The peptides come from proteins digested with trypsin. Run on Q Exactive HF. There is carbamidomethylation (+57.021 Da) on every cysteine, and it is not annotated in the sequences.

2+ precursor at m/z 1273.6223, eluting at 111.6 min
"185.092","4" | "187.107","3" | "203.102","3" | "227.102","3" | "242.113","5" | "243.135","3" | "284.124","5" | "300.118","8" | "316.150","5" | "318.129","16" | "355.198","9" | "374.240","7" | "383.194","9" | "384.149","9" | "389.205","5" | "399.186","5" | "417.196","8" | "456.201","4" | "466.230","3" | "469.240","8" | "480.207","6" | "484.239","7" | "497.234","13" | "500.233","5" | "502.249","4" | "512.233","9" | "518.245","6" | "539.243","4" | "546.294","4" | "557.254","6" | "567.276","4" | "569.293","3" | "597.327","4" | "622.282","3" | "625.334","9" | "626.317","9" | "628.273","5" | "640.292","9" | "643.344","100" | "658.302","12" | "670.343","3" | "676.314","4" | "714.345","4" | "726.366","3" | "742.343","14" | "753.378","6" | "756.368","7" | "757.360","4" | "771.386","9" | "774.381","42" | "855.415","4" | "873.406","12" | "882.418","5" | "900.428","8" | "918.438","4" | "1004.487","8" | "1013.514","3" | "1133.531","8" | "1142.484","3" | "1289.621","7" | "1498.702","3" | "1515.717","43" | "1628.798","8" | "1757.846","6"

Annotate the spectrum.
374.240 = y3 +NIK; 643.344 = y6 +PGD; 774.381 = y7 +M; 1004.487 = y9 +MV; 1133.531 = y10 +E; 1289.621 = y12 +GV; 1515.717 = y14 +PE; 1628.798 = y15 +L; 1757.846 = y16 +E; 203.102 = b2 +TT; 318.129 = b3 +D; 417.196 = b4 +V; 518.245 = b5 +T; 676.314 = b7 +GT; 918.438 = b9 +IE; 625.334 = y6-H2O; 626.317 = y6-NH3; 756.368 = y7-H2O; 757.360 = y7-NH3; 1498.702 = y14-NH3; 185.092 = b2-H2O; 300.118 = b3-H2O; 399.186 = b4-H2O; 500.233 = b5-H2O; 557.254 = b6-H2O; 658.302 = b7-H2O; 771.386 = b8-H2O; 900.428 = b9-H2O; 1013.514 = b10-H2O; 389.205 = a4; 227.102 = internal PE; 243.135 = internal IE; 284.124 = internal PEG; 316.150 = internal TDV; 383.194 = internal PEGV; 384.149 = internal PGDN; 497.234 = internal PGDNI; 512.233 = internal PEGVE

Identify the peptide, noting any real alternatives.
- TTDVTGTIELPEGVEMVMPGDNIK (very strong, 99%)

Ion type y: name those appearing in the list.
y3, y6, y7, y9, y10, y12, y14, y15 and y16.

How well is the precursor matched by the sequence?
The error is +0.3 ppm relative to the theoretical m/z of 1273.6219.

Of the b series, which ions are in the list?
b2, b3, b4, b5, b7 and b9.

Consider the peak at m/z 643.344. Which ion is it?
m/z 643.344 is due to y6, that is, the last 6 residues (PGDNIK), charge 1+.